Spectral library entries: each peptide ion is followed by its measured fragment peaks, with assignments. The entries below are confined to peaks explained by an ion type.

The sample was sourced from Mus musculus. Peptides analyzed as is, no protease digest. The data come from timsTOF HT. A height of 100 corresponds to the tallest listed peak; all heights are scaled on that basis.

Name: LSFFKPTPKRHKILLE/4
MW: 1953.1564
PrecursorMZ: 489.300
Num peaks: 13
374.224 13 y3
565.350 33 b14 3+
567.367 23 y9 2+
585.355 12 y14 3+
585.692 23 y14 3+ M+1
614.367 59 y15 3+
657.407 18 y11-H2O 2+
666.412 100 y11 2+
721.443 9 y12-H2O 2+
730.458 40 y12 2+
734.430 14 b12 2+
782.458 11 b13-NH3 2+
803.990 24 y13 2+
Estimated confidence: confident